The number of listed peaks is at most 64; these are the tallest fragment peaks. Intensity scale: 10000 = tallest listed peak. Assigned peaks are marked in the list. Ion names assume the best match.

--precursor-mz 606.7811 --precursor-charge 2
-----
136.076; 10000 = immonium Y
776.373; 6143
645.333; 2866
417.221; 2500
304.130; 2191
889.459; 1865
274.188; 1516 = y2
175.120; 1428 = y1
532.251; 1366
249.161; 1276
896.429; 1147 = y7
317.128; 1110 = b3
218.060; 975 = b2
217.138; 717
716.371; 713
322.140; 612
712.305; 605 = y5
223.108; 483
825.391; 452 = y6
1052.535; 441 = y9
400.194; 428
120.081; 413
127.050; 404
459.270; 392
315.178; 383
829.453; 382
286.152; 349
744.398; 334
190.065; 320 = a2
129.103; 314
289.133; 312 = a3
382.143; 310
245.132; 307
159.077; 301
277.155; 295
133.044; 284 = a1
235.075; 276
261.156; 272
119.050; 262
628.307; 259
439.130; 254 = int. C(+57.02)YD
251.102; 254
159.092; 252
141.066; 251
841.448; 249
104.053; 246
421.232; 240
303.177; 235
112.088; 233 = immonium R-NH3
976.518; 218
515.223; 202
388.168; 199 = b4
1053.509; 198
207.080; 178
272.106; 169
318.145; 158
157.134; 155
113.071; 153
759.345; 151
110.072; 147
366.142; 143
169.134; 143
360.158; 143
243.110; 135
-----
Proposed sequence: C(+57.02)GVAIC(+57.02)YDVR
Reliability: very strong
Elemental formula: C50H81N15O16S2 | Calculated mass: 1211.5427 Da | Intensity explained: 39% | Precursor neutral mass: 1211.548 Da
Further peaks fit a co-eluting peptide: ASYIMLDNQR, 2+, precursor 605.80. Ions: b2 159.08, y2 303.18, b3 322.14, y3 417.22, y4 532.25, y5 645.33, y6 776.37, y7 889.46

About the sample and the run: The sample: material: cell pellet. Digestion: trypsin. Spectra were acquired on Q Exactive.